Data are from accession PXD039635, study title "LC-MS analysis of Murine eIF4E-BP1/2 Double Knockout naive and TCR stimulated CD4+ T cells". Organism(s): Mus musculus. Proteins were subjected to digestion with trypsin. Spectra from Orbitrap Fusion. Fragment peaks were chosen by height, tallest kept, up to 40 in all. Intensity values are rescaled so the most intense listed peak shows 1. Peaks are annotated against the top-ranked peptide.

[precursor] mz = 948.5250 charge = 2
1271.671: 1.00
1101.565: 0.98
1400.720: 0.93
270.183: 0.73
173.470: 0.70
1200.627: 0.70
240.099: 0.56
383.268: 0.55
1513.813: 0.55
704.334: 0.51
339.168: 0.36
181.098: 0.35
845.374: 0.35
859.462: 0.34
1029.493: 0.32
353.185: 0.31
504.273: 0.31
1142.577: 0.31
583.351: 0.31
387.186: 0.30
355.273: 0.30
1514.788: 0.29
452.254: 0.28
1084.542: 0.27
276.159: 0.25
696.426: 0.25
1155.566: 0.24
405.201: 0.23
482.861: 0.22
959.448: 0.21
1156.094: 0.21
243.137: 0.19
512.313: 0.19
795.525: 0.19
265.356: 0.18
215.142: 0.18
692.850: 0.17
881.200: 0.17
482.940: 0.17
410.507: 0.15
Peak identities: 276.159 y2, 405.201 y3, 504.273 y4, 859.462 y7, 1101.565 y9, 1200.627 y10, 1271.671 y11, 1400.720 y12, 1513.813 y13, 270.183 b3, 383.268 b4, 696.426 b7, 387.186 y3-H2O, 1084.542 y9-NH3, 355.273 a4, 215.142 LE-CO internal, 243.137 LE internal
Interpretation: LGVILEAVNQNLQVEEK
Est. probability: 99%
Other candidates: -
Calculated mass: 1895.0364 Da | Error: -0.5 ppm | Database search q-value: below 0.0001 | From protein: Gamma-parvin (Parvg, Q9ERD8) | Residues: 106-122 | Species: Mus musculus | Neutral mass: 1895.035 Da | Residues the ladder does not order: L1-V3, N9-Q10, N11-Q13, E16-K17